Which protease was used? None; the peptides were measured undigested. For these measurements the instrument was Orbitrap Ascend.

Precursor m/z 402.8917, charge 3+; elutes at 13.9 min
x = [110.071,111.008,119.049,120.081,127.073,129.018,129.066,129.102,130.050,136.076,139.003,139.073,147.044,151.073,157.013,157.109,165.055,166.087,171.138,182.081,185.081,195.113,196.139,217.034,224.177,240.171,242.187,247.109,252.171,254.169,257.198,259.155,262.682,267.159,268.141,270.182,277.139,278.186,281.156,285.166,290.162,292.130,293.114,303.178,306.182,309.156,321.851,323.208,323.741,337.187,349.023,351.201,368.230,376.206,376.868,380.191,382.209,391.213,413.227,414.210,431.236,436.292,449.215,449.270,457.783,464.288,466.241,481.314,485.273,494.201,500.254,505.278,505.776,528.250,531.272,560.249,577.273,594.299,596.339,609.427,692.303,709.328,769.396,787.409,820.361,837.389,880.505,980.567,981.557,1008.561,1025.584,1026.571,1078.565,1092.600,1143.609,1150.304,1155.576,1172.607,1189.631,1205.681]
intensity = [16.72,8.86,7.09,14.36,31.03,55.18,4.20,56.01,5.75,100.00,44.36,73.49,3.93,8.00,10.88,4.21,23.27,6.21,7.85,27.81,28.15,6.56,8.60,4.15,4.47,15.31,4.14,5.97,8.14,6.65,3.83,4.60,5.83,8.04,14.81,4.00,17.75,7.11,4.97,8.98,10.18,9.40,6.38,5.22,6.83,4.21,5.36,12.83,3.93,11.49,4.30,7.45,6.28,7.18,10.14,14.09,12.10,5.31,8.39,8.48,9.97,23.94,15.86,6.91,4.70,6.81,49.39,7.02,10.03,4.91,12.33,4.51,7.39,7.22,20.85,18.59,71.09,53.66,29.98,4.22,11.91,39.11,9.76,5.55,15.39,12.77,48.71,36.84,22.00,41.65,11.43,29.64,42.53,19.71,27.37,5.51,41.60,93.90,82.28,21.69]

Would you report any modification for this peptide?
No, there is none to report.

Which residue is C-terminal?
Y (tyrosine).

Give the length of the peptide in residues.
The peptide has 9 residues.

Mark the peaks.
- 182.081: y1
- 466.241: y3
- 594.299: y4
- 709.328: y5
- 837.389: y6
- 1078.565: y8
- 257.198: b2
- 129.102: b2²⁺
- 449.270: b7²⁺
- 1025.584: b8
- 292.130: y2-H2O
- 293.114: y2-NH3
- 449.215: y3-NH3
- 577.273: y4-NH3
- 692.303: y5-NH3
- 820.361: y6-NH3
- 531.272: y8-NH3²⁺
- 240.171: b2-NH3
- 481.314: b4-NH3
- 596.339: b5-NH3
- 880.505: b7-NH3
- 1008.561: b8-NH3
- 413.227: int. QRQ
- 485.273: int. KLQD
- 528.250: int. QDQR
- 136.076: immonium Y

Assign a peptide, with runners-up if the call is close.
KKLQDQRQY
Posterior probability: 99%
Alternatives: nothing close

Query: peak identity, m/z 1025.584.
The ion b8 gives the peak at m/z 1025.584; it corresponds to the first 8 residues (KKLQDQRQ), charge 1+.

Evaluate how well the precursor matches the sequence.
+1.3 ppm, based on a calculated m/z of 402.8912.

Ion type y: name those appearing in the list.
y1, y3, y4, y5, y6 and y8.